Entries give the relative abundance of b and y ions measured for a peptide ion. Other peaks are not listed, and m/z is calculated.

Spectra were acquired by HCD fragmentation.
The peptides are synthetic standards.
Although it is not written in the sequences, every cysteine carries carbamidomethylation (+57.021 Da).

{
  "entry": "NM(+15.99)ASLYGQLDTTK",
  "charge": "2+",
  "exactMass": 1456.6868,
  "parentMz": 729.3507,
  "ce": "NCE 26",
  "ms2": [[262.09, 100, "b2"], [925.46, 75, "y8"], [762.40, 73, "y7"], [1196.62, 62, "y11"], [1125.58, 54, "y10"], [333.12, 39, "b3"], [1038.55, 30, "y9"], [420.15, 22, "b4"], [464.24, 16, "y4"], [577.32, 13, "y5"], [349.21, 12, "y3"], [705.38, 7, "y6"], [248.16, 6, "y2"], [533.24, 6, "b5"], [696.30, 6, "b6"], [672.33, 5, "y12 2+"], [147.11, 4, "y1"], [881.38, 2, "b8"], [994.47, 2, "b9"], [1109.49, 1, "b10"]]
}

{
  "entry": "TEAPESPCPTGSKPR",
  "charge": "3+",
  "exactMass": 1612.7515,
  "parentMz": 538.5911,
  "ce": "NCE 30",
  "ms2": [[656.82, 100, "y12 2+"], [231.10, 92, "b2"], [692.34, 58, "y13 2+"], [500.26, 44, "y9 2+"], [742.42, 43, "y7"], [543.77, 42, "y10 2+"], [999.50, 28, "y9"], [302.13, 20, "b3"], [608.29, 14, "y11 2+"], [371.71, 12, "y7 2+"], [1086.54, 10, "y10"], [451.73, 6, "y8 2+"], [645.37, 6, "y6"], [902.45, 3, "y8"], [272.17, 2, "y2"], [615.26, 2, "b6"], [1215.58, 2, "y11"]]
}

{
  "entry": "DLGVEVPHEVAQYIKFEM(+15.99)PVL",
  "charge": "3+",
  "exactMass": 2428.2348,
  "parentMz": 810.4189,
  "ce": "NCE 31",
  "ms2": [[286.14, 100, "b3"], [229.12, 70, "b2"], [328.22, 50, "y3"], [1051.52, 37, "b18 2+"], [385.21, 31, "b4"], [908.97, 24, "y15 2+"], [514.25, 20, "b5"], [613.32, 15, "b6"], [879.46, 14, "y7"], [978.00, 13, "b17 2+"], [1101.07, 13, "y19 2+"], [860.44, 11, "y14 2+"], [1023.02, 11, "y17 2+"], [132.10, 9, "y1"], [847.43, 8, "b8"], [992.55, 7, "y8"], [1274.64, 7, "b12"], [1075.54, 6, "b10"], [231.17, 5, "y2"], [475.26, 5, "y4"], [719.35, 5, "b13 2+"], [913.48, 5, "b16 2+"], [958.50, 5, "y16 2+"], [976.47, 4, "b9"], [1146.58, 4, "b11"], [1155.61, 4, "y9"], [637.82, 3, "b12 2+"], [1072.56, 3, "y18 2+"], [1550.78, 3, "b14"]]
}

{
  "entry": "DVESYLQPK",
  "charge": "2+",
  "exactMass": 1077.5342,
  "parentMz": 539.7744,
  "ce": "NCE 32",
  "ms2": [[244.17, 100, "y2"], [215.10, 77, "b2"], [864.45, 66, "y7"], [735.40, 45, "y6"], [485.31, 22, "y4"], [372.22, 20, "y3"], [648.37, 17, "y5"], [344.15, 13, "b3"], [147.11, 6, "y1"], [324.69, 4, "y5 2+"], [431.18, 4, "b4"]]
}

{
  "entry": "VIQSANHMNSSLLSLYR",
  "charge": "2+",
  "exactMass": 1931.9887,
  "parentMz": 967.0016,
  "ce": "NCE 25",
  "ms2": [[860.93, 100, "y15 2+"], [796.90, 70, "y14 2+"], [1183.61, 58, "y10"], [1320.67, 56, "y11"], [1052.57, 53, "y9"], [538.30, 45, "y4"], [881.43, 41, "b8"], [750.39, 40, "b7"], [1434.72, 40, "y12"], [917.47, 24, "y16 2+"], [175.12, 22, "y1"], [1395.70, 14, "b13"], [1592.78, 13, "y14"], [613.33, 12, "b6"], [753.38, 12, "y13 2+"], [341.22, 10, "b3"], [451.27, 9, "y3"], [717.86, 9, "y12 2+"], [995.47, 9, "b9"], [338.18, 8, "y2"], [651.38, 8, "y5"], [213.16, 7, "b2"]]
}

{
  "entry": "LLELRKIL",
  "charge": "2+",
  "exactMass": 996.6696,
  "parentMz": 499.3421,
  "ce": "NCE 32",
  "ms2": [[771.51, 100, "y6"], [884.59, 36, "y7"], [442.80, 34, "y7 2+"], [753.50, 34, "b6"], [642.47, 28, "y5"], [433.79, 24, "b7 2+"], [227.18, 20, "b2"], [377.25, 10, "b6 2+"], [386.26, 10, "y6 2+"], [529.38, 7, "y4"], [132.10, 6, "y1"], [866.58, 5, "b7"], [245.19, 4, "y2"], [356.22, 4, "b3"], [321.74, 2, "y5 2+"], [373.28, 2, "y3"], [625.40, 2, "b5"]]
}

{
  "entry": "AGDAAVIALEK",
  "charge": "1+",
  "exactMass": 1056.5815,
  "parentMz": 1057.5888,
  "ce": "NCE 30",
  "ms2": [[485.24, 100, "b6"], [386.17, 68, "b5"], [669.36, 65, "b8"], [460.28, 60, "y4"], [573.36, 53, "y5"], [598.32, 43, "b7"], [315.13, 22, "b4"], [389.24, 20, "y3"], [782.44, 16, "b9"], [672.43, 15, "y6"], [814.50, 12, "y8"], [244.09, 11, "b3"], [276.16, 11, "y2"], [911.48, 7, "b10"], [743.47, 6, "y7"], [147.11, 5, "y1"], [929.53, 3, "y9"]]
}

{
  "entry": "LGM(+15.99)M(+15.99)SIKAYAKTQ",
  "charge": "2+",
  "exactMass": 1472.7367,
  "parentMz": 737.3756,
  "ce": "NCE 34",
  "ms2": [[248.12, 100, "y2"], [147.08, 49, "y1"], [376.22, 34, "y3"], [318.15, 29, "b3"], [809.45, 22, "y7"], [447.26, 21, "y4"], [681.36, 19, "y6"], [610.32, 15, "y5"], [171.11, 14, "b2"], [664.34, 12, "b12 2+"], [864.43, 9, "b8"], [1009.57, 8, "y9"], [1098.53, 8, "b10"], [465.18, 7, "b4"], [552.22, 7, "b5"], [922.54, 6, "y8"], [578.81, 5, "y10 2+"], [1027.50, 5, "b9"], [665.30, 4, "b6"], [680.83, 4, "y12 2+"], [793.39, 3, "b7"], [1156.60, 3, "y10"], [341.18, 2, "y6 2+"], [432.72, 2, "b8 2+"], [613.82, 2, "b11 2+"], [652.32, 2, "y11 2+"], [1226.63, 2, "b11"], [405.23, 1, "y7 2+"], [505.29, 1, "y9 2+"]]
}

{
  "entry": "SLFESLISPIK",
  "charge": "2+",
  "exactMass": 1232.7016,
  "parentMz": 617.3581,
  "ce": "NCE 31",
  "ms2": [[1033.59, 100, "y9"], [757.48, 90, "y7"], [886.52, 69, "y8"], [444.28, 63, "y4"], [201.12, 49, "b2"], [357.25, 49, "y3"], [557.37, 27, "y5"], [670.45, 15, "y6"], [147.11, 11, "y1"], [348.19, 11, "b3"], [477.23, 10, "b4"], [677.35, 6, "b6"]]
}

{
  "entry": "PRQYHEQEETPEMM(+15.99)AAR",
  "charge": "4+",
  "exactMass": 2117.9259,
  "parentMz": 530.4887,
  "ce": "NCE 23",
  "ms2": [[649.79, 100, "b10 2+"], [762.84, 78, "b12 2+"], [595.27, 40, "y5"], [411.19, 39, "y7 2+"], [464.23, 39, "y4"], [599.27, 37, "b9 2+"], [298.14, 24, "y5 2+"], [317.19, 23, "y3"], [828.36, 16, "b13 2+"], [526.23, 10, "y9 2+"], [724.31, 8, "y6"], [821.36, 7, "y7"], [246.16, 6, "y2"], [534.75, 6, "b8 2+"], [232.62, 5, "y4 2+"], [433.53, 5, "b10 3+"], [399.85, 4, "b9 3+"], [508.90, 4, "b12 3+"], [175.12, 3, "y1"], [461.71, 2, "y8 2+"], [601.59, 2, "b14 3+"], [811.38, 2, "b6"]]
}

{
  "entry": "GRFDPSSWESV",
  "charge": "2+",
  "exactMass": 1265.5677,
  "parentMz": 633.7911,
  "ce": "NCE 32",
  "ms2": [[476.23, 100, "b4"], [205.12, 75, "y2"], [1062.46, 75, "b9"], [747.34, 72, "b7"], [933.42, 68, "b8"], [118.09, 30, "y1"], [660.31, 26, "b6"], [1149.50, 9, "b10"], [573.28, 6, "b5"], [467.21, 5, "b8 2+"], [214.13, 3, "b2"], [334.16, 3, "y3"], [531.74, 3, "b9 2+"], [330.66, 2, "b6 2+"]]
}